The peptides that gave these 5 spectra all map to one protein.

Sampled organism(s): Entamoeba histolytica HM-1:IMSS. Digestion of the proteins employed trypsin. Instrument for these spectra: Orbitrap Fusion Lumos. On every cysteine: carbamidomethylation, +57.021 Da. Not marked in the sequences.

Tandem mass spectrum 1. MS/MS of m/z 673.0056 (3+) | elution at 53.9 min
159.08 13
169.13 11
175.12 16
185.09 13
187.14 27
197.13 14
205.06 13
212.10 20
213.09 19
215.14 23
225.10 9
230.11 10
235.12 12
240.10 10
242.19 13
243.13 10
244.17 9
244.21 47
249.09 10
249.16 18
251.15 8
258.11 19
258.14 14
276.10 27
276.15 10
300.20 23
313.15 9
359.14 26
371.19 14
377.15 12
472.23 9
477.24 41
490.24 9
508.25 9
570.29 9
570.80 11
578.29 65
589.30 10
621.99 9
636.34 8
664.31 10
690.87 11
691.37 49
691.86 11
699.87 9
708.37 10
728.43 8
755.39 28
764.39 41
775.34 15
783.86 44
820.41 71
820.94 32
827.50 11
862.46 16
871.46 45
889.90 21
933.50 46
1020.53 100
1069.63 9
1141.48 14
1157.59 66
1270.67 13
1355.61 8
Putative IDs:
#1 AGM[Oxidation]TIEQIHSIEITGSGTR, very high, 99%
Peaks accounted for:
1020.53 y10+
820.41 y8+
1157.59 y11+
578.29 y6+
691.37 y7+
933.50 y9+
871.46 y16++
477.24 y5+
764.39 y14++
820.94 y15++
755.39 y14-H2O++
187.14 int(TI-CO)
276.10 b3+
359.14 b4-H2O+
215.14 int(TI)
212.10 b3-CH4SO+
258.11 int(EQ)
862.46 y16-H2O++
175.12 y1+
371.19 int(IEQ)
197.13 int(TI-H2O)
159.08 int(TG)
1270.67 y12+
205.06 int(GM[Oxidation])
377.15 b4+
570.80 y11-H2O++ isotope
690.87 y13-H2O++
230.11 int(EQ-CO)
243.13 int(IE)
249.09 int(M[Oxidation]T)
240.10 int(EQ-H2O)
313.15 b4-CH4SO+
570.29 y11-H2O++
225.10 int(HS)
472.23 b5-H2O+
508.25 int(EQIH)
699.87 y13++
251.15 int(IH)

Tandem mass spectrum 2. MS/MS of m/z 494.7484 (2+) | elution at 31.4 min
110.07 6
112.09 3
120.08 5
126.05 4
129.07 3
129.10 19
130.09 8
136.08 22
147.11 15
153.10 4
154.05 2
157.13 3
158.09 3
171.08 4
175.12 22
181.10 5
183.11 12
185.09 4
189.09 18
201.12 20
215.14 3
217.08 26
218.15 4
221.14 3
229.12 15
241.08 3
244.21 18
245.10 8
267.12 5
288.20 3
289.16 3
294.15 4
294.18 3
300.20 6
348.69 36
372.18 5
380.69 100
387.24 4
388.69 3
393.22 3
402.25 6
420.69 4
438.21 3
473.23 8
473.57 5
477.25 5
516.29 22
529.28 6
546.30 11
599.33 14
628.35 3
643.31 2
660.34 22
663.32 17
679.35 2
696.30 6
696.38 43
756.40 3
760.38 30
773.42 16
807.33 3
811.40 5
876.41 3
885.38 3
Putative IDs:
#1 IDPM[Oxidation]NNLR, very high, 99%
Peaks accounted for:
380.69 y6++
696.38 y6-CH4SO+
348.69 y6-CH4SO++
760.38 y6+
175.12 y1+
516.29 y4+
201.12 a2+
663.32 y5+
229.12 b2+
599.33 y5-CH4SO+
402.25 y3+
811.40 y7-CH4SO+
372.18 y6-NH3++
438.21 y7++
158.09 y1-NH3+
288.20 y2+
112.09 R-NH3 immonium

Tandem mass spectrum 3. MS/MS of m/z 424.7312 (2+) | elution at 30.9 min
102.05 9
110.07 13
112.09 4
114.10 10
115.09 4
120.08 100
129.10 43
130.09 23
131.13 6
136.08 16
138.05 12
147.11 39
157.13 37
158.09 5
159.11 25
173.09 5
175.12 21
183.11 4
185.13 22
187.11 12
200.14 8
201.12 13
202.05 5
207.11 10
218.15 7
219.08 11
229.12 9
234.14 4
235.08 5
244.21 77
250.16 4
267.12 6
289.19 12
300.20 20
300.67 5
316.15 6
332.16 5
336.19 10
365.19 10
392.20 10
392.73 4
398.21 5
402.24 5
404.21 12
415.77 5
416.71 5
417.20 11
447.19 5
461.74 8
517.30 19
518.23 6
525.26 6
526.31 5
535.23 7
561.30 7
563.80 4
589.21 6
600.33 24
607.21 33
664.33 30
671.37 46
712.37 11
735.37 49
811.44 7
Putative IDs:
#1 IAM[Oxidation]LDAAK, very high, 99%
Peaks accounted for:
735.37 y7+
671.37 y7-CH4SO+
129.10 y1-H2O+
147.11 y1+
157.13 a2+
664.33 y6+
600.33 y6-CH4SO+
130.09 y1-NH3+
185.13 b2+
517.30 y5+
201.12 y2-NH3+
289.19 y3+
404.21 y4+
200.14 y2-H2O+
218.15 y2+
447.19 int(AM[Oxidation]LD)
332.16 b3+
392.73 precursor-CH4SO++
Probably co-isolated: FSVEVADKNHK, charge 3, m/z 425.22; its peaks: y3+ 398.21, y4+ 526.31, y6+ 712.37, y7+ 811.44

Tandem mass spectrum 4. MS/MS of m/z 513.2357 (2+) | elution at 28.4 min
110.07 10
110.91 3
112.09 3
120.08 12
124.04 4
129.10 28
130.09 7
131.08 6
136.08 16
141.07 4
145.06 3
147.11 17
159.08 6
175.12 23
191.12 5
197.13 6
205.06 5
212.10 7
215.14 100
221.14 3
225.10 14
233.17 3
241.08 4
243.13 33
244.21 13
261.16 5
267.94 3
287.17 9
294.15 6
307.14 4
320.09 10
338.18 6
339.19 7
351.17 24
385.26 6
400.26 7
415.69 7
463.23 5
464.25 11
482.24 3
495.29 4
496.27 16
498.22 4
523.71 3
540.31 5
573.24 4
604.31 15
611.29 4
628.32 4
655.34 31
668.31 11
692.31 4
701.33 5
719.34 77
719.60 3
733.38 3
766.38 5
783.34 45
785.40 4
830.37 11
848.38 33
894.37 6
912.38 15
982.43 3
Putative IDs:
#1 LEDGM[Oxidation]IGM[Oxidation]K, very high, 99%
Peaks accounted for:
215.14 a2+
719.34 y7-CH4SO+
783.34 y7+
243.13 b2+
848.38 y8-CH4SO+
129.10 y1-H2O+
351.17 y3+
147.11 y1+
912.38 y8+
604.31 y6-CH4SO+
668.31 y6+
464.25 y4+
320.09 int(DGM[Oxidation])
287.17 y3-CH4SO+
130.09 y1-NH3+
400.26 y4-CH4SO+
894.37 y8-H2O+
294.15 y2+
611.29 y5+
498.22 b5-CH4SO+

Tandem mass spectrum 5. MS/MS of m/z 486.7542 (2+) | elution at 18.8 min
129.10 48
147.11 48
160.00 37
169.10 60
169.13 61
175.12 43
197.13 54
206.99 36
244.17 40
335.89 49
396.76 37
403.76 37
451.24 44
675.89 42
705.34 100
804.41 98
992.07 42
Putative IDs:
#1 APVQAETEK, very high, 99%
Peaks accounted for:
705.34 y6+
804.41 y7+
169.10 b2+
147.11 y1+
129.10 y1-H2O+
451.24 y8++

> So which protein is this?
Heat shock protein 70, putative (EHI_197860, C4M8K8).

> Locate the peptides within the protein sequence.
LEDGMIGMK (95-103), IAMLDAAK (155-162), IDPMNNLR (253-260), AGMTIEQIHSIEITGSGTR (328-346), APVQAETEK (522-530).

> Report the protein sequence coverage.
They cover 7% of the protein, 53 of its 757 residues.